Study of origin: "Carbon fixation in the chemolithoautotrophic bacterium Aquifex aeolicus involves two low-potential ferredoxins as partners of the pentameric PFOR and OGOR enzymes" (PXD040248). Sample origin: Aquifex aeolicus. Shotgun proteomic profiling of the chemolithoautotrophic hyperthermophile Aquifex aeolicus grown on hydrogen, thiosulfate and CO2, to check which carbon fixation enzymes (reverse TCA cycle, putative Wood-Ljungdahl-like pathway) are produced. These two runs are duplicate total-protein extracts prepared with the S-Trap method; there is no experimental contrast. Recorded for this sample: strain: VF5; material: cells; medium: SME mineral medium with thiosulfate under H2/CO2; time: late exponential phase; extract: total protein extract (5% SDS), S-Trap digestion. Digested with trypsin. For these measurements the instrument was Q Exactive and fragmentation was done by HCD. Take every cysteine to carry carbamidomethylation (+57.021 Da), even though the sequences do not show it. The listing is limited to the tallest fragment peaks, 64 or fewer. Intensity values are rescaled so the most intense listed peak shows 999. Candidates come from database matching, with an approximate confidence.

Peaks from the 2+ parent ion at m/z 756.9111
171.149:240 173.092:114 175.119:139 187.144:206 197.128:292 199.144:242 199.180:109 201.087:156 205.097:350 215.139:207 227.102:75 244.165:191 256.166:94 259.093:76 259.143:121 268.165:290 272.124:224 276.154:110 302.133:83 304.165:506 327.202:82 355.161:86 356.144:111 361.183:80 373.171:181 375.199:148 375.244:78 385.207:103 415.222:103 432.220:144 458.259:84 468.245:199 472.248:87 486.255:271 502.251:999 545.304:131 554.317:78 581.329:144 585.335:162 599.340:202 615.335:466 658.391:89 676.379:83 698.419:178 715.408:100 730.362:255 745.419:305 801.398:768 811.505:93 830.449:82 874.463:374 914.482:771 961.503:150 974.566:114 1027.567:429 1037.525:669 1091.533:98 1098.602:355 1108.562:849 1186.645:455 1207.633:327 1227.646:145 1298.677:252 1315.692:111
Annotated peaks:
173.09,TA internal
187.14,a2
197.13,b2-H2O
201.09,AE internal
215.14,b2
227.10,PE internal
259.09,EE internal
268.17,b3-H2O
272.12,AEA internal
276.15,y2
302.13,TAE internal
356.14,PEE internal
373.17,TAEA internal
385.21,AEAL internal
415.22,b4
458.26,a5
468.25,b5-H2O
486.26,b5
502.25,y4
581.33,b6-H2O
599.34,b6
615.34,y5
730.36,y6
801.40,y7
914.48,y8
1027.57,y9
1098.60,y10
1227.65,y11
1298.68,y12
ID: LTAEALIADLPEEK (confidence 99%)
Molecular formula: C67H113N15O24
Error: -0.4 ppm
Matched intensity: 52%
Bonds covered: 10 of 13
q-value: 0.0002
Protein's organism: Aquifex aeolicus